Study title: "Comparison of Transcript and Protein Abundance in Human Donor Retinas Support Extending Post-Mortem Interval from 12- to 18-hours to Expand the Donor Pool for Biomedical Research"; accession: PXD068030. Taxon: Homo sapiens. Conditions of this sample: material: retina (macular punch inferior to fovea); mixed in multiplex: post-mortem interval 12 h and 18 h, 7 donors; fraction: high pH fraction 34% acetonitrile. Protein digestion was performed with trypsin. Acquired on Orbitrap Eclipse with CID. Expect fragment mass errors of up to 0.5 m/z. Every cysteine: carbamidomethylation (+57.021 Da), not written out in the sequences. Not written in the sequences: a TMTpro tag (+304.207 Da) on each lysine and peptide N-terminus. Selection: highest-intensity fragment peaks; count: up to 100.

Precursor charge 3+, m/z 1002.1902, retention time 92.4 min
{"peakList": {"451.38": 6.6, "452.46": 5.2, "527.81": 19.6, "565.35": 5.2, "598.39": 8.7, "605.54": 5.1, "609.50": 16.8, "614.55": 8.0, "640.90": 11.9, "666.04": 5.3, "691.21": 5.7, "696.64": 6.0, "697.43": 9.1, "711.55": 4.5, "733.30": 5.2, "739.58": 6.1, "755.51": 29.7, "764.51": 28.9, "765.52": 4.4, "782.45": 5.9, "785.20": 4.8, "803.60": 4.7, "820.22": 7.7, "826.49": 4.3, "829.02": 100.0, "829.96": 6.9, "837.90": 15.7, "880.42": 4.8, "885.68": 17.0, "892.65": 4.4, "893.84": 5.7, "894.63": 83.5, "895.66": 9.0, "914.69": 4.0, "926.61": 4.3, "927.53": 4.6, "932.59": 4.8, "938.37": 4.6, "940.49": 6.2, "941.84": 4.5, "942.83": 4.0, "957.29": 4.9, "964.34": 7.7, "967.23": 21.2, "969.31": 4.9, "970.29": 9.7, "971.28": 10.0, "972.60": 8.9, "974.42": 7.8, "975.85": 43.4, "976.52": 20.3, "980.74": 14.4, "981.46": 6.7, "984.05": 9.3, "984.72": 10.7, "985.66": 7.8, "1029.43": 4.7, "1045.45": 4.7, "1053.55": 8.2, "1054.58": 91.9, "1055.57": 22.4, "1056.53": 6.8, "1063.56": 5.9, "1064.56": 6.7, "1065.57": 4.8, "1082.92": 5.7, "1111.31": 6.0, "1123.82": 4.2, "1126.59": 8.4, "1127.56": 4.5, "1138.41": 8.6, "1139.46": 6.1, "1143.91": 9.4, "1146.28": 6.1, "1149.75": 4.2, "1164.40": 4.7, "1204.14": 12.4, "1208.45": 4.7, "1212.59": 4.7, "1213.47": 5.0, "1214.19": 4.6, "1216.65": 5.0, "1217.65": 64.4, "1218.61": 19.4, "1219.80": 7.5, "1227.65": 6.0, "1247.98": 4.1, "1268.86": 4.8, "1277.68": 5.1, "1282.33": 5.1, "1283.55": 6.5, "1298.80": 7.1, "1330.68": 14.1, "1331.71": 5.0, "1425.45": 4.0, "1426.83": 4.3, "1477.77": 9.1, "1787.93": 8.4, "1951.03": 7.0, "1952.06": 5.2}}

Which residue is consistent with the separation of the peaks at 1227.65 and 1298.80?
The spacing of 71.15 matches alanine (A), whose residue mass is 71.04.

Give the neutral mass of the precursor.
The neutral mass is 3003.549 Da, from (m/z − 1.00728) × 3.

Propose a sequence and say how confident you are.
1. FISGSMAGATAQTFIYPMEVM[Oxidation]K (0.99)

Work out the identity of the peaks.
mz,ion
451.38,y1+
527.81,y6++
565.35,b2+
598.39,y2+
609.50,y7++
640.90,b11-H2O++
697.43,y3+
755.51,b13-H2O++
764.51,b13++
826.49,y4+
829.02,b14-H2O++
837.90,b14++
885.68,b15-H2O++
894.63,b15++
927.53,b6+
967.23,b16-H2O++ or y14-NH3++
975.85,y14++ or b16++
1054.58,y6+
1126.59,b9+
1127.56,b9+ 13C
1204.14,b20++
1217.65,y7+
1218.61,y7+ 13C
1227.65,b10+
1298.80,b11+
1330.68,y8+
1331.71,y8+ 13C
1426.83,b12+
1477.77,y9+
1787.93,b15+
1951.03,b16+
1952.06,b16+ 13C

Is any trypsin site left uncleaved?
None.

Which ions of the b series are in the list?
b2, b6, b9, b10, b11, b12, b13, b14, b15, b16 and b20.

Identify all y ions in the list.
y1, y2, y3, y4, y6, y7, y8 and y9.

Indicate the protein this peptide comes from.
Mitochondrial adenyl nucleotide antiporter SLC25A24 (SLC25A24, Q6NUK1), residues 292 to 313.